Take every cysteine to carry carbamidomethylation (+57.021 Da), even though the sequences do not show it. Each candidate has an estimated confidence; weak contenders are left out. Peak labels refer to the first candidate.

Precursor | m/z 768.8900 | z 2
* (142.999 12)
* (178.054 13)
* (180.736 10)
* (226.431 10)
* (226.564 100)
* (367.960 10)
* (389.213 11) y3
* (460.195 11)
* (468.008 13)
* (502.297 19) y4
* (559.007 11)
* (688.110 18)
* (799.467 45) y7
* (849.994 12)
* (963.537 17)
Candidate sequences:
* LANEM[+15.9949]YPTVLNQK | probable, 90%
Modified residues: oxidation on M5; Molecular formula: C67H109N17O22S; Matched intensity: 24%; Bond coverage: 3 of 12; Species: Fervidobacterium changbaicum

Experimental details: The sample was taken from Fervidobacterium changbaicum. Experimental condition: strain: CBS-1; genome: CP026721. Protein digestion was performed with trypsin. Instrument = Orbitrap Exploris 480.